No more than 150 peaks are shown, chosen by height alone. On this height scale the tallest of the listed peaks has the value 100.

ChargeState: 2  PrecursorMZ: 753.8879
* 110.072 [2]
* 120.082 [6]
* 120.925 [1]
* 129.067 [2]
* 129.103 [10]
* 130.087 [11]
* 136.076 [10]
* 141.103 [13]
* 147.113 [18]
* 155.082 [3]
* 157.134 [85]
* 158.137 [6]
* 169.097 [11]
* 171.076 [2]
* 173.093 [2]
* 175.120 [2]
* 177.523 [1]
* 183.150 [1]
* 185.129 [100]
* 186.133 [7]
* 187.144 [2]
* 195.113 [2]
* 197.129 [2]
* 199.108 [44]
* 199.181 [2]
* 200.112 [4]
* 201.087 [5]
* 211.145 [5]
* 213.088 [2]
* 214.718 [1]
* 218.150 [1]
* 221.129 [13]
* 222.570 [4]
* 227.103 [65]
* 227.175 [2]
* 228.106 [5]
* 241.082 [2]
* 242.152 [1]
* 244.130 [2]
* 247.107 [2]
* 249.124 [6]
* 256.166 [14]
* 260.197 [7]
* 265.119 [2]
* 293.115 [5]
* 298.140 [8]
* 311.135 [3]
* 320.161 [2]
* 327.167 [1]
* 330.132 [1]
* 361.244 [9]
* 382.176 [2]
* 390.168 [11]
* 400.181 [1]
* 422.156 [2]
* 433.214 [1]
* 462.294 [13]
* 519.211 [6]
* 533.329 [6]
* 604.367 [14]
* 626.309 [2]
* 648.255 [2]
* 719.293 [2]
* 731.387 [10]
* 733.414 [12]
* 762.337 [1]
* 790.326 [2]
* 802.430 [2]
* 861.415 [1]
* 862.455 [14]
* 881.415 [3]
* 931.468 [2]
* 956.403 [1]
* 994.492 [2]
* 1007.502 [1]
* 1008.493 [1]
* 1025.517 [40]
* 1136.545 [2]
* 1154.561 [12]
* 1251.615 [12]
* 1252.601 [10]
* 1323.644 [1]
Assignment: ALAPEYEEAATTLK 99%
Modifications: none
Chemical formula: C67H107N15O24
Monoisotopic mass: 1505.7613 Da
Explained intensity: 85%
Bond coverage: 12 of 13
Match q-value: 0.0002
Protein: Protein disulfide-isomerase (SMACR_00384, A0A8S8ZR77)
Measured neutral mass: 1505.761 Da
Residues whose order the peaks leave open: A1-L2
Annotation: {"129.103": "y1-H2O", "130.087": "y1-NH3", "136.076": "immonium Y", "141.103": "internal AP-CO", "147.113": "y1", "155.082": "internal AT-H2O", "157.134": "a2", "158.137": "a2+i", "169.097": "internal AP", "173.093": "internal AT", "185.129": "b2", "186.133": "b2+i", "199.108": "internal PE-CO", "200.112": "internal PE-CO+i", "201.087": "internal EA", "227.103": "internal PE", "228.106": "internal PE+i", "244.130": "internal AAT", "256.166": "b3", "260.197": "y2", "265.119": "internal EY-CO", "293.115": "internal EY", "298.140": "internal APE", "330.132": "internal EEA", "361.244": "y3", "390.168": "internal PEY", "422.156": "internal EYE", "462.294": "y4", "519.211": "internal PEYE", "533.329": "y5", "604.367": "y6", "626.309": "y11²⁺", "648.255": "internal PEYEE", "719.293": "internal PEYEEA", "733.414": "y7", "862.455": "y8", "1007.502": "y9-H2O", "1008.493": "y9-NH3", "1025.517": "y9", "1136.545": "y10-H2O", "1154.561": "y10", "1251.615": "y11"}

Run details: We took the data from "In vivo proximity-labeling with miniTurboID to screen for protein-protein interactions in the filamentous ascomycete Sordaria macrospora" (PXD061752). The biological material was derived from Sordaria macrospora. Sample details: material: mycelium, biotin affinity-enriched proteins; medium: Biomalt maize medium. Digestion was done with trypsin. Instrument = Q Exactive HF. Charge deconvolution was applied to those fragments whose charge was readable.